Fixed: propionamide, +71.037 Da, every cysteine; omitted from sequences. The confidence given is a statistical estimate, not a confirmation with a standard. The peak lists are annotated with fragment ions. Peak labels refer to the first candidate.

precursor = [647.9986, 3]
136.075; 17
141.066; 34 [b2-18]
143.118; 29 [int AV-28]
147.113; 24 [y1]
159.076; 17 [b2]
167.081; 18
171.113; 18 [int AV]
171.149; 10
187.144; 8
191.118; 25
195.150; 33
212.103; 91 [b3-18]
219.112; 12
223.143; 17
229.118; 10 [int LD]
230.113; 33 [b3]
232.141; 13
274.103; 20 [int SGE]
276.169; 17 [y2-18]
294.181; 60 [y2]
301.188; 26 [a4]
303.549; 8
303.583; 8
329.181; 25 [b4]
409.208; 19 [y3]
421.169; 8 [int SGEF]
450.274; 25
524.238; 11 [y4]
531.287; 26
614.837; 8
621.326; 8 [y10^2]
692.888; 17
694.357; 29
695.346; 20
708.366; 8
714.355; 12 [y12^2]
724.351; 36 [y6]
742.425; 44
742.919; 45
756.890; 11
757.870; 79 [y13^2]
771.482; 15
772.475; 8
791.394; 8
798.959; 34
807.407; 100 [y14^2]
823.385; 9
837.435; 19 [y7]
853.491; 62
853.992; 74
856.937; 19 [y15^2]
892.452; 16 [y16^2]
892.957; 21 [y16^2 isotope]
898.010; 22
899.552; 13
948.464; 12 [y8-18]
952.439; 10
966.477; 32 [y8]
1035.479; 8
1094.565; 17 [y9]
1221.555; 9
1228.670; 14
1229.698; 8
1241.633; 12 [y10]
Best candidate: GTAVVSGEFKEISLDDFK
How sure: 99%
Formula: C87H136N20O30 | Explained intensity: 54% | Cleavages seen: 14 of 17 | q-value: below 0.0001 | Protein match: Thioredoxin-dependent peroxide reductase, mitochondrial (PRDX3, P35705) | Measured neutral mass: 1940.974 Da

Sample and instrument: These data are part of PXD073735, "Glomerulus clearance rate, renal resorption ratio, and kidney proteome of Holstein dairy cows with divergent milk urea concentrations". The biological material was derived from Bos taurus. Sample details: strain: German Holstein; material: kidney cortex and medulla; medium: total mixed ration, 15% crude protein. Enzyme: trypsin. For these measurements the instrument was Q Exactive HF.